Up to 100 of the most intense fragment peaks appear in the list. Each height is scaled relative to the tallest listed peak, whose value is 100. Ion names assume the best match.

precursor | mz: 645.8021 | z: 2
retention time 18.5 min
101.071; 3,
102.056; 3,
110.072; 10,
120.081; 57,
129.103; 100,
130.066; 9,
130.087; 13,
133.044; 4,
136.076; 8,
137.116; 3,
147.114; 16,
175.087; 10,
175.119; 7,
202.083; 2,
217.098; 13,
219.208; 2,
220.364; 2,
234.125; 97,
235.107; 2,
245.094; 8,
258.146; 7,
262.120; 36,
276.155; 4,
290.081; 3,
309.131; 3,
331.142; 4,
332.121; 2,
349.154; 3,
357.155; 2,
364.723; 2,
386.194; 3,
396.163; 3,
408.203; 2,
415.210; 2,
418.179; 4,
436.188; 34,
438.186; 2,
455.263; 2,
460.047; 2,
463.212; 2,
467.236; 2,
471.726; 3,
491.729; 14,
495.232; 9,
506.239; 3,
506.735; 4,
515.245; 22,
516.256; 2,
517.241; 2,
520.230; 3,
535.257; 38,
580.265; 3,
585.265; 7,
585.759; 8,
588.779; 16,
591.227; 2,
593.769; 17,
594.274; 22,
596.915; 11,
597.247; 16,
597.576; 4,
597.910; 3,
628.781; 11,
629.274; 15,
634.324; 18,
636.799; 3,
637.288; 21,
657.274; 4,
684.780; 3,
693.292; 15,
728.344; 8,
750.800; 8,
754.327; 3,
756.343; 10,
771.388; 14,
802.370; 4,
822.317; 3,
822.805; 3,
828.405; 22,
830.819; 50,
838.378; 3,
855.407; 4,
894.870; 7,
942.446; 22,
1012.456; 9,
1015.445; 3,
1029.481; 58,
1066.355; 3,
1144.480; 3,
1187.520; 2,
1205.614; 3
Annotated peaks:
102.056,immonium E
110.072,immonium H
120.081,immonium F
129.103,y1-H2O+
130.087,y1-NH3+
133.044,immonium C(cam)
147.114,y1+
202.083,int SN
217.098,int FS-H2O
234.125,a2+
235.107,int FS
245.094,b2-NH3+
258.146,y2-H2O+
262.120,b2+
276.155,y2+
290.081,int C[Carbamidomethyl]E
309.131,int NGH
331.142,b3-H2O+
332.121,b3-NH3+
349.154,b3+
386.194,y6++
396.163,int SNGH
408.203,int NGHV
418.179,y3-H2O+
436.188,y3+
463.212,y8-NH3++
471.726,y8++
506.239,y9-H2O++
506.735,y9-NH3++
515.245,y9++
517.241,y4-H2O+
535.257,y4+
580.265,y10-NH3++
588.779,y10++
634.324,y5+
636.799,prec-H2O++
637.288,prec-NH3++
657.274,b6+
756.343,b7+
771.388,y6+
828.405,y7+
838.378,b8-NH3+
855.407,b8+
942.446,y8+
1012.456,y9-NH3+
1015.445,b9+
1029.481,y9+
1144.480,b10+
Proposed peptide: NFSNGHVVC[Carbamidomethyl]EK
P(correct): 0.99
Modified residues: carbamidomethylation on C9; Molecular formula: C54H83N17O18S; Error: +5.7 ppm; Intensity explained: 70%; Bonds covered: 10 of 10; Protein: Probable phospholipid-transporting ATPase IM (ATP8B4, Q8TF62); Position in protein: 726-736; Species: Homo sapiens; Stretches of unproven order: none

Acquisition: The biological material was derived from Homo sapiens. The enzyme used for digestion was trypsin. Spectra were acquired by HCD fragmentation.